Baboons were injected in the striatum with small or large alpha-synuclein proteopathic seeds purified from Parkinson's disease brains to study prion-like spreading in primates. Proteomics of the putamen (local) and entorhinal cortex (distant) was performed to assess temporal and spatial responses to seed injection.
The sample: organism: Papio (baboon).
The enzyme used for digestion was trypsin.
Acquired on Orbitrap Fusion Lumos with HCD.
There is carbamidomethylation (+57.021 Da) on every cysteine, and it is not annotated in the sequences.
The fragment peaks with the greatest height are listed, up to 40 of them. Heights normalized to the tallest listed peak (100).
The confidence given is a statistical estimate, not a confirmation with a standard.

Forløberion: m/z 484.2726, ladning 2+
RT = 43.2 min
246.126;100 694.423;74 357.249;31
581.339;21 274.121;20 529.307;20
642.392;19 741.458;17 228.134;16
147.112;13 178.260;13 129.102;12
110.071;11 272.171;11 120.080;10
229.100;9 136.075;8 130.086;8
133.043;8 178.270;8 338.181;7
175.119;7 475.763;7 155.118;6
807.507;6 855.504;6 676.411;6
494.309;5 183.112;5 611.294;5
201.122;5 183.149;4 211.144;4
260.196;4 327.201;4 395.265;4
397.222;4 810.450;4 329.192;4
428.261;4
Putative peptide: CILSHPIK (0.99)
Modifications: only the fixed ones; Monoisotopic mass: 966.5321 Da; Explained intensity: 67%; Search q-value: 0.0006; Precursor neutral mass: 966.531 Da
Ion assignments:
110.071	immonium H
129.102	y1-H2O
130.086	y1-NH3
133.043	a1
147.112	y1
183.112	int LS-H2O
183.149	int PI-CO
201.122	int LS
211.144	int PI
246.126	a2
260.196	y2
274.121	b2
338.181	int LSH
357.249	y3
475.763	parent-NH3(2+)
494.309	y4
581.339	y5
611.294	b5
676.411	y6-H2O
694.423	y6
807.507	y7